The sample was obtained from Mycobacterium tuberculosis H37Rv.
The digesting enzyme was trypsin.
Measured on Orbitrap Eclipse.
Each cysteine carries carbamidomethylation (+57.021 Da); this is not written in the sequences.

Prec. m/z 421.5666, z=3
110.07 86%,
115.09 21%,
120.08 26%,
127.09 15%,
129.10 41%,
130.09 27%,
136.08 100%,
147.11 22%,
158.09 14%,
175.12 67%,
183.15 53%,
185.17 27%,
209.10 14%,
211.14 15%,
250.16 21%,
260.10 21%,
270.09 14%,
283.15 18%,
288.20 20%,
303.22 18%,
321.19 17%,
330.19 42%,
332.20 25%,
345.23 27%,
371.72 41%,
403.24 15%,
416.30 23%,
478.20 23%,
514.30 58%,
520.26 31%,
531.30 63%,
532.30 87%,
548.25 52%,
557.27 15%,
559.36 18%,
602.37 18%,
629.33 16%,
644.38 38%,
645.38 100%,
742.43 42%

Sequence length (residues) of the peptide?
Its length is 10 residues.

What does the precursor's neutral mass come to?
By the relation M = (m/z − 1.00728) × 3, M is 1261.678 Da.

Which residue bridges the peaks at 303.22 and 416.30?
The spacing comes out at 113.08. That corresponds to leucine or isoleucine (L/I), residue mass 113.08.

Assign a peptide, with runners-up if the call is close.
* FRDEIADLKR - 99%

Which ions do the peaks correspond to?
- y1, 175.12
- y2, 303.22
- y3, 416.30
- y5, 602.37
- b4, 548.25
- y1-NH3, 158.09
- y4-NH3, 514.30
- a4, 520.26
- imm F, 120.08

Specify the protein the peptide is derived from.
UvrABC system protein B (uvrB, P9WFC7), residues 699 to 708.

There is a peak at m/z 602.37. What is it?
m/z 602.37 is y5: the last 5 residues (ADLKR), charge 1+.

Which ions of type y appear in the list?
y1, y2, y3 and y5.